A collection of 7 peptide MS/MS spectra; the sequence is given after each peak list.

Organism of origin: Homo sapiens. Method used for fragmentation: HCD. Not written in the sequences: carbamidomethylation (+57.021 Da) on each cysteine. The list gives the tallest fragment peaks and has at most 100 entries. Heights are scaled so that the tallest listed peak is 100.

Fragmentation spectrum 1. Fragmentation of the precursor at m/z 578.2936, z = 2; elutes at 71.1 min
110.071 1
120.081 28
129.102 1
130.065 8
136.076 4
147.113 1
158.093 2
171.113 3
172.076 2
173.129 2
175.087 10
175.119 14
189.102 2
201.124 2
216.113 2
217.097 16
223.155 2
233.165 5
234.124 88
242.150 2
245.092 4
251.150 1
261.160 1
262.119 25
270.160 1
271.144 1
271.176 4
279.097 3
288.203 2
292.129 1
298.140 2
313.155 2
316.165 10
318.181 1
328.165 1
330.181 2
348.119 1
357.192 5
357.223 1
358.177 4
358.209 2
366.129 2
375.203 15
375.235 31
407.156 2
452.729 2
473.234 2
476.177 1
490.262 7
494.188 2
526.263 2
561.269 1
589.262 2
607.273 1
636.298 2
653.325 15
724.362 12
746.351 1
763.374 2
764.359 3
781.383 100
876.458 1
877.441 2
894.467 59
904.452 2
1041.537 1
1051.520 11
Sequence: NFLGAYDSIR 0.99
Modifications: none
Chemical formula: C52H78N14O16
Monoisotopic mass: 1154.5720 Da
Error: +0.5 ppm
Precursor neutral mass: 1154.573 Da
Order not shown by the fragments: none
Explained peaks: 120.081 imm F | 136.076 imm Y | 158.093 y1-NH3 | 171.113 LG internal | 173.129 SI-CO internal | 175.119 y1 | 201.124 SI internal | 233.165 FL-CO internal | 234.124 a2 | 242.150 LGA internal | 245.092 b2-NH3 | 261.160 FL internal | 262.119 b2 | 271.176 y2-NH3 | 279.097 YD internal | 288.203 y2 | 292.129 GAY internal | 318.181 FLG internal | 348.119 YDS-H2O internal | 357.192 b3-H2O | 357.223 y3-H2O | 358.177 b3-NH3 | 358.209 y3-NH3 | 366.129 YDS internal | 375.203 b3 | 375.235 y3 | 407.156 GAYD internal | 473.234 y4-NH3 | 490.262 y4 | 636.298 y5-NH3 | 653.325 y5 | 724.362 y6 | 763.374 y7-H2O | 764.359 y7-NH3 | 781.383 y7 | 876.458 y8-H2O | 877.441 y8-NH3 | 894.467 y8 | 1041.537 y9

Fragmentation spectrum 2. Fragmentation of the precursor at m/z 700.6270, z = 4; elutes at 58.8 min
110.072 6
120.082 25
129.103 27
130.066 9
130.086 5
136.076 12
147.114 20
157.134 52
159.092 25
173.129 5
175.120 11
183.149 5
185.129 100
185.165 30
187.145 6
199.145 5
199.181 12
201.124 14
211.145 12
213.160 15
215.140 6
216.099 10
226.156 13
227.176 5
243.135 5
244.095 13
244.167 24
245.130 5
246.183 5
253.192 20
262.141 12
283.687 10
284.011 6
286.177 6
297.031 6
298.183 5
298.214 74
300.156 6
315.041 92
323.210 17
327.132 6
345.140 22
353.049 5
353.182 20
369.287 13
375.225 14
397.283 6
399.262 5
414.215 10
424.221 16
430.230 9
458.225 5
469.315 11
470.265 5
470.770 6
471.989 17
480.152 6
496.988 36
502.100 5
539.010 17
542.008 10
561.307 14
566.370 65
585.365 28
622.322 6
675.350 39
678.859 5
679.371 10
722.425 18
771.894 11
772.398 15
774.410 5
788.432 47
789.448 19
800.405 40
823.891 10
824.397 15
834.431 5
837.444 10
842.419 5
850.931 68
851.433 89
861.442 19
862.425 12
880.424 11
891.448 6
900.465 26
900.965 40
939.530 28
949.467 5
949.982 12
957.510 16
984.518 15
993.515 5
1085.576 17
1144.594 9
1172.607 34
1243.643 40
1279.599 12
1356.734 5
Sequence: [Carbamyl]-FAGVERLALVTGGEIASTFDHPELVK 0.98
Modifications: carbamylation on the N-terminus
Chemical formula: C126H199N33O39
Monoisotopic mass: 2798.4603 Da
Error: +6.6 ppm
Precursor neutral mass: 2798.479 Da
Order not shown by the fragments: F1-L9, G13-E14, P22-L24
Explained peaks: 110.072 imm H | 120.082 imm F | 129.103 y1-H2O | 130.086 y1-NH3 | 147.114 y1 | 216.099 TGG internal | 244.095 GGE internal | 246.183 y2 | 298.214 LAL internal | 300.156 GEI internal | 345.140 TGGE internal | 397.283 LALV internal | 585.365 y5 | 622.322 y11^2 | 678.859 y12^2 | 722.425 y6 | 771.894 y14^2 | 772.398 y14^2 M+1 | 800.405 y15^2 | 837.444 y7 | 842.419 y16-NH3^2 | 850.931 y16^2 | 851.433 y16^2 M+1 | 891.448 y17-H2O^2 | 900.465 y17^2 | 900.965 y17^2 M+1 | 984.518 y8 | 1085.576 y9 | 1172.607 y10 | 1243.643 y11 | 1356.734 y12

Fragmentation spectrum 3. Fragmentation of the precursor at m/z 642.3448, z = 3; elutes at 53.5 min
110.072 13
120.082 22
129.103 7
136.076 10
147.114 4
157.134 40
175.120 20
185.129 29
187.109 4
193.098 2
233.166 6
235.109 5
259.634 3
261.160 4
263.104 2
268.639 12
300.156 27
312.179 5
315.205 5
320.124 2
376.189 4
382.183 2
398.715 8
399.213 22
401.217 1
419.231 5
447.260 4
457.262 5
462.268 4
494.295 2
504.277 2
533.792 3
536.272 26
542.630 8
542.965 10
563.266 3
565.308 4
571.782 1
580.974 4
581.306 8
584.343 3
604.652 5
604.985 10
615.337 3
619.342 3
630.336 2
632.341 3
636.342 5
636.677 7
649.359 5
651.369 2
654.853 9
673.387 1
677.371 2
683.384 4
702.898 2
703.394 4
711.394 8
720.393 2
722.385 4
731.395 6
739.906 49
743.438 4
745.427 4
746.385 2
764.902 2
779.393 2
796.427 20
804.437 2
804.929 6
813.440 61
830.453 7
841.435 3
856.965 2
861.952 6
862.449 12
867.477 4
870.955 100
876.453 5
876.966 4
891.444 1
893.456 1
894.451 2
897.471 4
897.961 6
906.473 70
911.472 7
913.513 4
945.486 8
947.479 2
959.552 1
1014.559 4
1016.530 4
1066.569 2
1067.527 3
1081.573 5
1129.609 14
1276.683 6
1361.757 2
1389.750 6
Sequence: LADFGLARAKSIPSQTYS 0.90
Modifications: none
Chemical formula: C86H137N23O27
Monoisotopic mass: 1924.0054 Da
Error: +3.7 ppm
Precursor neutral mass: 1924.013 Da
Order not shown by the fragments: A7-S18
Explained peaks: 120.082 imm F | 136.076 imm Y | 157.134 a2 | 185.129 b2 | 235.109 DF-CO internal | 263.104 DF internal | 300.156 b3 | 320.124 DFG internal | 542.630 y15^3 | 542.965 y15^3 M+1 | 580.974 y16^3 | 604.652 y17^3 | 604.985 y17^3 M+1 | 636.342 p-H2O^3 | 636.677 p-H2O^3 M+1 | 654.853 y12^2 | 711.394 y13^2 | 731.395 y14-NH3^2 | 739.906 y14^2 | 804.437 y15-H2O^2 | 804.929 y15-NH3^2 | 813.440 y15^2 | 861.952 y16-H2O^2 | 862.449 y16-NH3^2 | 870.955 y16^2 | 897.471 y17-H2O^2 | 897.961 y17-NH3^2 | 906.473 y17^2

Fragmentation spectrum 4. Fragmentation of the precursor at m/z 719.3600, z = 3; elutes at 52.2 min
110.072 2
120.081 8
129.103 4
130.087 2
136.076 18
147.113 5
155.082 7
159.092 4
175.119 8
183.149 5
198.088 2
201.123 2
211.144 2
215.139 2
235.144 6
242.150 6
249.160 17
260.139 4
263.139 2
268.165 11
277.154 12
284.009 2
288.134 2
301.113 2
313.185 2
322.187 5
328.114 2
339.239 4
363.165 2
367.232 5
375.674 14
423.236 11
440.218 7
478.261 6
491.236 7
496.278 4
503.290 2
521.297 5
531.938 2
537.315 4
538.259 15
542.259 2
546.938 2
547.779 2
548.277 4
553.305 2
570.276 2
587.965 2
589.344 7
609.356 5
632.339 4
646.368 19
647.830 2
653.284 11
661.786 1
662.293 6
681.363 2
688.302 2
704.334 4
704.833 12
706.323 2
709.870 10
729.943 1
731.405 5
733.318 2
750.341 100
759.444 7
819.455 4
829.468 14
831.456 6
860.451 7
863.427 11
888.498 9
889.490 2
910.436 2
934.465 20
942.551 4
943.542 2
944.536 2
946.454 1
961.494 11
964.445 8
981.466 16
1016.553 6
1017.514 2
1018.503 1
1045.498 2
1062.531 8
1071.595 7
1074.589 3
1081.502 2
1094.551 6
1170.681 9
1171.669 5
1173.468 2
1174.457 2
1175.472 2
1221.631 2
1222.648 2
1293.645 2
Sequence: YLYLQDNALQALPDDTFR 0.99
Modifications: none
Chemical formula: C98H146N24O31
Monoisotopic mass: 2155.0586 Da
Error: -0.2 ppm
Precursor neutral mass: 2155.058 Da
Order not shown by the fragments: Y1-L2, D6-N7
Explained peaks: 120.081 imm F | 136.076 imm Y | 175.119 y1 | 183.149 LP-CO internal | 211.144 LP internal | 242.150 LQ internal | 249.160 a2 | 277.154 b2 | 301.113 DNA internal | 313.185 ALQ internal | 322.187 y2 | 328.114 PDD internal | 375.674 y6^2 | 423.236 y3 | 440.218 b3 | 538.259 y4 | 553.305 b4 | 653.284 y5 | 681.363 b5 | 733.318 y6-NH3 | 750.341 y6 | 863.427 y7 | 910.436 b7 | 934.465 y8 | 964.445 b8-NH3 | 981.466 b8 | 1045.498 y9-NH3 | 1062.531 y9 | 1094.551 b9 | 1293.645 b11

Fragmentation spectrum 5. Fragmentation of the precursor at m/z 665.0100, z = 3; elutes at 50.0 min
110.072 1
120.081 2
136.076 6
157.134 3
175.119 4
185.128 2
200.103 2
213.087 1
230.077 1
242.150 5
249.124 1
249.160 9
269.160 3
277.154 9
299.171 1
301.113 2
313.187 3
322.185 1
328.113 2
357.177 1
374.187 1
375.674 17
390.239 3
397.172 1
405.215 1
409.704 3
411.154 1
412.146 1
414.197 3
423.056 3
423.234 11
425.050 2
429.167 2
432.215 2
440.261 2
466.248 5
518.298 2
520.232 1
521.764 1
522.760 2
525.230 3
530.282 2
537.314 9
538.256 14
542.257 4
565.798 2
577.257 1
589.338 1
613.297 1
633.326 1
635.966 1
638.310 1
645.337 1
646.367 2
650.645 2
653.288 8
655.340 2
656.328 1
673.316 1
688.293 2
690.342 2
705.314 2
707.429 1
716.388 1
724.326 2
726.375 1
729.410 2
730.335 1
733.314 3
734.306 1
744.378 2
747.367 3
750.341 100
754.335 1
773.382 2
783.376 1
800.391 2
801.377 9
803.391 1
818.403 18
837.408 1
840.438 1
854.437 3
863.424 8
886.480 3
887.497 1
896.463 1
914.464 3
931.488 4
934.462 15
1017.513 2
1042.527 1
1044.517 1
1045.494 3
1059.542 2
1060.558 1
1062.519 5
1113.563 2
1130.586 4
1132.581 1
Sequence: LYLQDNALQALPDDTFR 0.90
Modifications: none
Chemical formula: C89H137N23O29
Monoisotopic mass: 1991.9953 Da
Error: +6.5 ppm
Precursor neutral mass: 1992.008 Da
Order not shown by the fragments: L1-Y2
Explained peaks: 120.081 imm F | 136.076 imm Y | 157.134 AL-CO internal | 175.119 y1 | 185.128 AL internal | 200.103 QA internal | 213.087 PD internal | 230.077 DN internal | 242.150 LQ internal | 249.124 TF internal | 249.160 a2 | 277.154 b2 | 299.171 NAL internal | 301.113 DNA internal | 313.187 ALQ internal | 322.185 y2 | 328.113 PDD internal | 357.177 LQD internal | 375.674 y6^2 | 390.239 b3 | 405.215 YLQ internal | 414.197 DNAL internal | 423.234 y3 | 432.215 y7^2 | 518.298 b4 | 522.760 y9-H2O^2 | 538.256 y4 | 633.326 b5 | 653.288 y5 | 730.335 b6-NH3 | 733.314 y6-NH3 | 747.367 b6 | 750.341 y6 | 800.391 b7-H2O | 801.377 b7-NH3 | 818.403 b7 | 863.424 y7 | 914.464 b8-NH3 | 931.488 b8 | 934.462 y8 | 1042.527 b9-NH3 | 1044.517 y9-H2O | 1045.494 y9-NH3 | 1059.542 b9 | 1062.519 y9 | 1113.563 b10-NH3 | 1130.586 b10

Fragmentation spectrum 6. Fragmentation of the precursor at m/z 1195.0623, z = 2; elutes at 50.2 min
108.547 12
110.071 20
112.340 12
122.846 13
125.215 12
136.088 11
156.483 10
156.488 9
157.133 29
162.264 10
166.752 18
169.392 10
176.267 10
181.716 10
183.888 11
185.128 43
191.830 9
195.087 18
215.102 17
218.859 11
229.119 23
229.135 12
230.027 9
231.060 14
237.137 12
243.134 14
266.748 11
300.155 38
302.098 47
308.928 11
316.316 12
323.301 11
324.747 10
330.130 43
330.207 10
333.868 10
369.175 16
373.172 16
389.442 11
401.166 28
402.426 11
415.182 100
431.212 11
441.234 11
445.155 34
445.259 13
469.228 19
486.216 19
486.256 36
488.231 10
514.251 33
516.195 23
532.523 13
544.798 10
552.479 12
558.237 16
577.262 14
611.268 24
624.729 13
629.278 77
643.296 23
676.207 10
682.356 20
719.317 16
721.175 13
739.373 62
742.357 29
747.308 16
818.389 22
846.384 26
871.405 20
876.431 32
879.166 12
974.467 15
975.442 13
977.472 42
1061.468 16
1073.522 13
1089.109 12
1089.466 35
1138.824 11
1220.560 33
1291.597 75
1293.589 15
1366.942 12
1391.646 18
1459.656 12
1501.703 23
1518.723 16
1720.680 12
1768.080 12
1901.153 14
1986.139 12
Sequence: LADDVDLEQVANETHGHVGADLA 0.99
Modifications: none
Chemical formula: C100H157N29O39
Monoisotopic mass: 2388.1193 Da
Error: -3.9 ppm
Precursor neutral mass: 2388.110 Da
Order not shown by the fragments: L1-A2, Q9-V10, N12-E13, H17-A23
Explained peaks: 110.071 imm H | 157.133 a2 | 185.128 b2 | 300.155 b3 | 302.098 ADD internal | 330.130 DDV internal | 401.166 ADDV internal | 415.182 b4 | 431.212 HGHV internal | 445.155 DDVD internal | 486.216 DLEQ internal | 486.256 a5 | 514.251 b5 | 611.268 b6-H2O | 629.278 b6 | 682.356 y7 | 739.373 y8 | 742.357 b7 | 871.405 b8 | 876.431 y9 | 977.472 y10 | 1220.560 y12 | 1291.597 y13 | 1501.703 y15-NH3 | 1518.723 y15

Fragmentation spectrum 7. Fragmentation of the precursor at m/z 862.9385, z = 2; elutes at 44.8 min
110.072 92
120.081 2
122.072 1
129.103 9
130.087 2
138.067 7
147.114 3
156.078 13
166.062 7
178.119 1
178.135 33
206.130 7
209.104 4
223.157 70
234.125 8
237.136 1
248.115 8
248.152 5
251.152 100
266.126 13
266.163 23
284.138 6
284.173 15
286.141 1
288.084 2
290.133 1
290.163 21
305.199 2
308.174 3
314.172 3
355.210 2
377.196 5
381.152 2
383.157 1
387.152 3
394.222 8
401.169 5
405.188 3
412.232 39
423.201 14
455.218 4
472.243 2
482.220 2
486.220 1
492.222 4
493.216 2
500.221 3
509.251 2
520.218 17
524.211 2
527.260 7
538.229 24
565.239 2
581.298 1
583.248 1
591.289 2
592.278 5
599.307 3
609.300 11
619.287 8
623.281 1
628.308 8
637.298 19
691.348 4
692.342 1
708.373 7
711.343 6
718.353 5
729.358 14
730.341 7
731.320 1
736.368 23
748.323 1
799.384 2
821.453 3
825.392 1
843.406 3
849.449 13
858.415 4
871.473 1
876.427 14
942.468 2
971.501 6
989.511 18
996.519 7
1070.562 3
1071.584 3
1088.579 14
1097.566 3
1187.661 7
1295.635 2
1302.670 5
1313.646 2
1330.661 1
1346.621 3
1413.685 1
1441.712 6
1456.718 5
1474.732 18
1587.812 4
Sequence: HLGDDVVLFTTDGAHK 0.99
Modifications: none
Chemical formula: C76H117N21O25
Monoisotopic mass: 1723.8529 Da
Error: +5.5 ppm
Precursor neutral mass: 1723.862 Da
Order not shown by the fragments: none
Explained peaks: 110.072 imm H | 120.081 imm F | 129.103 y1-H2O | 130.087 y1-NH3 | 147.114 y1 | 209.104 AH internal | 223.157 a2 | 251.152 b2 | 266.126 GAH internal | 266.163 y2-H2O | 284.173 y2 | 286.141 LGD internal | 288.084 GDD internal | 290.163 b3-H2O | 308.174 b3 | 314.172 DVV internal | 355.210 y3 | 381.152 DGAH internal | 387.152 GDDV internal | 394.222 y4-H2O | 401.169 LGDD internal | 405.188 b4-H2O | 412.232 y4 | 423.201 b4 | 509.251 y5-H2O | 520.218 b5-H2O | 527.260 y5 | 538.229 b5 | 609.300 a6 | 619.287 b6-H2O | 628.308 y6 | 637.298 b6 | 708.373 a7 | 711.343 y7-H2O | 718.353 b7-H2O | 729.358 y7 | 736.368 b7 | 821.453 a8 | 849.449 b8 | 858.415 y8-H2O | 876.427 y8 | 971.501 y9-H2O | 989.511 y9 | 996.519 b9 | 1070.562 y10-H2O | 1088.579 y10 | 1097.566 b10 | 1295.635 b12-H2O | 1302.670 y12 | 1313.646 b12 | 1441.712 b14 | 1456.718 y14-H2O | 1474.732 y14 | 1587.812 y15